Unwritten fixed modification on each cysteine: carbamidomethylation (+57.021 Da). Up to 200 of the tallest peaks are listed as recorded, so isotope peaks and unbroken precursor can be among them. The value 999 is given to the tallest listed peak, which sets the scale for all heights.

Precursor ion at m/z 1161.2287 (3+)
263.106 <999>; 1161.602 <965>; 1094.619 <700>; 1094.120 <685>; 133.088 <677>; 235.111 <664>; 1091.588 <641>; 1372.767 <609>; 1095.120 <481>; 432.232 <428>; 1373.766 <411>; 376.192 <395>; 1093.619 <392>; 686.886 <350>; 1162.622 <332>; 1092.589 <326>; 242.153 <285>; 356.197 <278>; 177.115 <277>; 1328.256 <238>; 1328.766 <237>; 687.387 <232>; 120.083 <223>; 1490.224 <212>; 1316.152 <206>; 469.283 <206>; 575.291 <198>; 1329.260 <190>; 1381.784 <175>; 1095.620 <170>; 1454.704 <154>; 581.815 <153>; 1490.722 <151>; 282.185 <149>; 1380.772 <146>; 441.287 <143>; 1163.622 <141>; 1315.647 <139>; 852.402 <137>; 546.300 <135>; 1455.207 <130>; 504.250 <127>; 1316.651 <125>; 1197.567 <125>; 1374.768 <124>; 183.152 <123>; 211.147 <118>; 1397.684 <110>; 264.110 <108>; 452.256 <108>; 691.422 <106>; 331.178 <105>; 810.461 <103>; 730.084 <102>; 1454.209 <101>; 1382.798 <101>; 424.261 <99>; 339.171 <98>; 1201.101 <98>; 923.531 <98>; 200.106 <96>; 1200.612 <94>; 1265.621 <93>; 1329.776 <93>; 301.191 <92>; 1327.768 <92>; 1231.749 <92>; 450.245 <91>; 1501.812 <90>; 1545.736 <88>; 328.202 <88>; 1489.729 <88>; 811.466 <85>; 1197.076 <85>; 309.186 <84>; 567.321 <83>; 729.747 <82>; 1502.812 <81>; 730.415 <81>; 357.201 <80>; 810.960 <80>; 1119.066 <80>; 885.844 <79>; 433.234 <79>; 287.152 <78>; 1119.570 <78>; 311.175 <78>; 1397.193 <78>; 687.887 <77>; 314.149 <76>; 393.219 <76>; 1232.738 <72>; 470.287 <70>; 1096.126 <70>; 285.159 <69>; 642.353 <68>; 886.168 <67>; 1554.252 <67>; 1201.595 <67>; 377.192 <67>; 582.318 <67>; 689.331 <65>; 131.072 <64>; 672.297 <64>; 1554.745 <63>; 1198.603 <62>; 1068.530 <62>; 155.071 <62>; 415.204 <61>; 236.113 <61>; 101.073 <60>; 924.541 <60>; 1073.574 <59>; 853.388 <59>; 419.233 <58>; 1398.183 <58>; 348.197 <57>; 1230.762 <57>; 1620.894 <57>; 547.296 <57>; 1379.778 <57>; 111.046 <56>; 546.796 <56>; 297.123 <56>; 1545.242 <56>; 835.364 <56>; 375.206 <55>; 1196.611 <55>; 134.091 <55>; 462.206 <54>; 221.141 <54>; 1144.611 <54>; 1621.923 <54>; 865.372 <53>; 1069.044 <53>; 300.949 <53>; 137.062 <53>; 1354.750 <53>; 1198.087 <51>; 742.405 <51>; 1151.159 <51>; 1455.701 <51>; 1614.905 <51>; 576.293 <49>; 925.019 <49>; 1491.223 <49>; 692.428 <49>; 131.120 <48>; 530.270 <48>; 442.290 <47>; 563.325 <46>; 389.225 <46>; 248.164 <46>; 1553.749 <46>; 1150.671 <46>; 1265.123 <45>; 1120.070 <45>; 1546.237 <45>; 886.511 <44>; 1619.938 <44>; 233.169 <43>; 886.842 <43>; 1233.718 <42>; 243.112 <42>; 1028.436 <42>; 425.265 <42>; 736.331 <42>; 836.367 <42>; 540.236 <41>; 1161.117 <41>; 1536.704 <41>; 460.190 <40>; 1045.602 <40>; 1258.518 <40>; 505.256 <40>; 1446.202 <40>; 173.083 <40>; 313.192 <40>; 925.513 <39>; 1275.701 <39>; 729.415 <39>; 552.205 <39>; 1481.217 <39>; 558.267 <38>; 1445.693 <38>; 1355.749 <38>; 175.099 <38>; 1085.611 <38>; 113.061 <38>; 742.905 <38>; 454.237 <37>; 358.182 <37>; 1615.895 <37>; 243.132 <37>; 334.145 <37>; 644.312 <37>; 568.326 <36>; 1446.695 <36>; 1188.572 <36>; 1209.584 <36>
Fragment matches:
- y2, 248.16
- y3, 450.25
- y4, 563.33
- y5, 691.42
- y9, 1091.59
- y9^2, 546.30
- y10^2, 581.82
- y11, 1275.70
- y12, 1372.77
- y12^2, 686.89
- y13, 1501.81
- y14, 1614.91
- y20^2, 1119.07
- y21^2, 1200.61
- y22^2, 1265.12
- y23^2, 1315.65
- y24^2, 1397.19
- y25^2, 1454.21
- y26^2, 1489.73
- y27^2, 1553.75
- b2, 263.11
- b3, 376.19
- b4, 504.25
- b5, 575.29
- b6, 689.33
- b7, 852.40
- y3-H2O, 432.23
- y9-H2O, 1073.57
- y10-H2O, 1144.61
- y12-H2O, 1354.75
- y13-H2O^2, 742.41
- y25-NH3^2, 1445.69
- y26-NH3^2, 1481.22
- y27-NH3^2, 1545.24
- b3-H2O, 358.18
- b5-NH3, 558.27
- b7-NH3, 835.36
- a2, 235.11
- a3, 348.20
- a5, 547.30
- int. PI-CO, 183.15
- int. QA, 200.11
- int. PI, 211.15
- int. IQ, 242.15
- int. PIA, 282.19
- int. IQA, 313.19
- int. QAN, 314.15
- int. FIQ, 389.23
- int. PIAPST, 567.32
- int. PSTDKL, 642.35
- Q immonium, 101.07
- F immonium, 120.08
- a2 M+1, 236.11
- b2 M+1, 264.11
- b3 M+1, 377.19
- y3-H2O M+1, 433.23
- b4 M+1, 505.26
- int. PIAPST M+1, 568.33
- b5 M+1, 576.29
- y10^2 M+1, 582.32
- y12^2 M+1, 687.39
- y12^2 M+2, 687.89
- y5 M+1, 692.43
- y13-H2O^2 M+1, 742.91
- b7-NH3 M+1, 836.37
- y9 M+1, 1092.59
- y20^2 M+1, 1119.57
- y20^2 M+2, 1120.07
- y22^2 M+1, 1265.62
- y23^2 M+1, 1316.15
- y23^2 M+2, 1316.65
- y12-H2O M+1, 1355.75
- y12 M+1, 1373.77
- y12 M+2, 1374.77
- y24^2 M+1, 1397.68
- y24^2 M+2, 1398.18
- y25-NH3^2 M+1, 1446.20
- y25-NH3^2 M+2, 1446.70
- y25^2 M+1, 1454.70
- y25^2 M+2, 1455.21
- y25^2 M+3, 1455.70
- y26^2 M+1, 1490.22
- y26^2 M+2, 1490.72
- y26^2 M+3, 1491.22
- y13 M+1, 1502.81
- y27-NH3^2 M+1, 1545.74
- y27-NH3^2 M+2, 1546.24
- y27^2 M+1, 1554.25
- y27^2 M+2, 1554.75
- y14 M+1, 1615.90
ID: DFIQANYTEYTGDDSFLEPIAPSTDKLW[Oxidation]TK [medium, 75%]

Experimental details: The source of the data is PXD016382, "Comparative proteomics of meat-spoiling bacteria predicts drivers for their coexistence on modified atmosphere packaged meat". Conditions of this sample: material: bacterial cells; medium: meat simulation medium; time: exponential growth phase. Digested with trypsin. MS instrument: Q Exactive HF-X | fragmentation: HCD.